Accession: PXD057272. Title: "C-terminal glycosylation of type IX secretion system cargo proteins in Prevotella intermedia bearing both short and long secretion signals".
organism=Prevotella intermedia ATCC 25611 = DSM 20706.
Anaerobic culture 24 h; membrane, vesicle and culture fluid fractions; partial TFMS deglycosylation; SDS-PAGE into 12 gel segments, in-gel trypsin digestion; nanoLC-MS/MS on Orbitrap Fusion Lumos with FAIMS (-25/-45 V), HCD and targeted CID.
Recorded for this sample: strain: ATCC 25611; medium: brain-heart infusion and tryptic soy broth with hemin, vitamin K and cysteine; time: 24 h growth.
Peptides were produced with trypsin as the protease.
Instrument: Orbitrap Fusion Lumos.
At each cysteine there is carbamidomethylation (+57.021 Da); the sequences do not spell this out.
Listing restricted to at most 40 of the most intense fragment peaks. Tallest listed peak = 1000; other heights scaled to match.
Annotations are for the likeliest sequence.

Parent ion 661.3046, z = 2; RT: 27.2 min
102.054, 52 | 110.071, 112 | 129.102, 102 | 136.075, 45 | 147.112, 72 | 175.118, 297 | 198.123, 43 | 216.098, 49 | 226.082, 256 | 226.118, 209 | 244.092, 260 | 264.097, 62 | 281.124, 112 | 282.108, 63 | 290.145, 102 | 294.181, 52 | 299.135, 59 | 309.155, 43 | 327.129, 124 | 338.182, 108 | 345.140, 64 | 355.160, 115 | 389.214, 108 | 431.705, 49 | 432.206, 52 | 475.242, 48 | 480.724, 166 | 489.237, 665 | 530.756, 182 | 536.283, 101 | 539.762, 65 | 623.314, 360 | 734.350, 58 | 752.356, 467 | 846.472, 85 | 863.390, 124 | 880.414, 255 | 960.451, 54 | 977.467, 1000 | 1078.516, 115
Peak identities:
175.118 y1
290.145 y2
389.214 y3
536.283 y4
623.314 y5
752.356 y6
880.414 y7
977.467 y8
489.237 y8^2
1078.516 y9
539.762 y9^2
244.092 b2
345.140 b3
734.350 y6-H2O
863.390 y7-NH3
431.705 y7-H2O^2
480.724 y8-NH3^2
530.756 y9-H2O^2
226.082 b2-H2O
327.129 b3-H2O
102.054 a1
216.098 a2
198.123 internal-PQ-CO
226.118 internal-PQ
355.160 internal-PQE
432.206 y7-H2O^2 isotope
Best hit: ENTPQESFVDR, 99%
Modifications: none
Formula: C55H84N16O22
Explained intensity: 84%
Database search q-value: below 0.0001
Neutral mass: 1320.595 Da
Residues whose order the peaks leave open: E1-N2